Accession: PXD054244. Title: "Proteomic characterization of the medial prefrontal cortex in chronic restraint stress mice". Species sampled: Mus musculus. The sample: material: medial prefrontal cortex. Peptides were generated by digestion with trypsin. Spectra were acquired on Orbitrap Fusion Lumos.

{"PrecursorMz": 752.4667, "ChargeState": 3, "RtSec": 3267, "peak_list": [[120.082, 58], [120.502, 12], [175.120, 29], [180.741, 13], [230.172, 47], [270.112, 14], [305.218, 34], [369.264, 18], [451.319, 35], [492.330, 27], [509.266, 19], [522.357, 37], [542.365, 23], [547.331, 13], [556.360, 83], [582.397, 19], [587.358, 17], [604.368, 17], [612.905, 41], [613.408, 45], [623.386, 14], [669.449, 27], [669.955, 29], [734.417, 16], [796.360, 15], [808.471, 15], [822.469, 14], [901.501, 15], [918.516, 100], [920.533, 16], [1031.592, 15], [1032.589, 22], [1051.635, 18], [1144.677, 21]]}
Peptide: (+304.21)-K(+304.21)VFQLLPSFPTLTR
Conf.: 99%
Next best: none in contention
Mods: a TMTpro tag on the N-terminus and a TMTpro tag on K1
Elemental formula: C95[13C]14H177N21[15N]4O25
Theoretical neutral mass: 2254.3699 Da
Mass error: +3.7 ppm
Explained intensity: 60%
Backbone bonds with an ion: 8 of 13
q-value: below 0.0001
From protein: Kinase suppressor of Ras 1 (Ksr1, Q61097)
Observed mass: 2254.378 Da
Order not shown by the fragments: V2-F3, P7-S8, P10-T13
Annotated peaks: y8 = 918.516 | b4(2+) = 556.360 | immonium F = 120.082 | b5(2+) 13C = 613.408 | b5(2+) = 612.905 | cleaved tag = 305.218 | b6(2+) 13C = 669.955 | y1 = 175.120 | b6(2+) = 669.449 | b3(2+) = 492.330 | y10 = 1144.677 | b1(2+) = 369.264 | y5 = 587.358 | y6 = 734.417 | y9 = 1031.592